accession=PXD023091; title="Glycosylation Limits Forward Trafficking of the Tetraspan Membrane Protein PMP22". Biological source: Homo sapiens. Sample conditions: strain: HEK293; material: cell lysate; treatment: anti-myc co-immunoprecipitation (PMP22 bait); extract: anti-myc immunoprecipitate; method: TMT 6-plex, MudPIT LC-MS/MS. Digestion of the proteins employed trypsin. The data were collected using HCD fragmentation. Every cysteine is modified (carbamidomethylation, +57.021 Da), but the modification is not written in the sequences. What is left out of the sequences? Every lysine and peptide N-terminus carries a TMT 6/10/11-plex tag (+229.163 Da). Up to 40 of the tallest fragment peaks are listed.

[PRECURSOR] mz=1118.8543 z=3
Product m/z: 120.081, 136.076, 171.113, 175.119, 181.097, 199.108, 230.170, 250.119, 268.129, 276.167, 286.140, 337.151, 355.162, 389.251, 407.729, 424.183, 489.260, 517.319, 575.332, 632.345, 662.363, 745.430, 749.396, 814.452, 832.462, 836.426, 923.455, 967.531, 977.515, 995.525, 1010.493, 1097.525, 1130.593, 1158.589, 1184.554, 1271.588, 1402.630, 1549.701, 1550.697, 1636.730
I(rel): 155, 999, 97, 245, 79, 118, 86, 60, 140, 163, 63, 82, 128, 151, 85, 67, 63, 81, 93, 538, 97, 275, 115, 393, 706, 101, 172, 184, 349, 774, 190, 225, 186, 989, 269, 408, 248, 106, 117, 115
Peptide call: SSLDLSYYPTSSSTSFMSSSSSSSSWLTR
Match confidence: 99%
Modified residues: only the fixed ones; Elemental formula: C141[13C]4H221N34[15N]O54S; Theoretical neutral mass: 3353.5448 Da; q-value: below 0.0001; Protein match: Emerin (EMD, P50402); Position in protein: 175-203; Organism: Homo sapiens; Observed mass: 3353.541 Da; Residues the ladder does not order: S1-L3, P9-T14
Labelled peaks: 136.076 = Imm-Y | 1158.589 = b(8) | 995.525 = b(7) | 832.462 = b(6) | 632.345 = b(4) | 1271.588 = y(12) | 814.452 = b(6)-H2O | 977.515 = b(7)-H2O | 745.430 = b(5) | 1184.554 = y(11) | 1402.630 = y(13) | 175.119 = y(1) | 1097.525 = y(10) | 1010.493 = y(9) | 1130.593 = a(8) | 967.531 = a(7) | 923.455 = y(8) | 276.167 = y(2) | 120.081 = Imm-F | 389.251 = y(3) | 268.129 = int. PTS-H2O | 199.108 = int. PT | 1550.697 = y(14) 13C | 1636.730 = y(15) | 749.396 = y(6) | 1549.701 = y(14) | 836.426 = y(7) | 662.363 = y(5) | 171.113 = int. PT-CO | 575.332 = y(4) | 230.170 = whole tag | 517.319 = b(3) | 181.097 = int. PT-H2O | 286.140 = int. PTS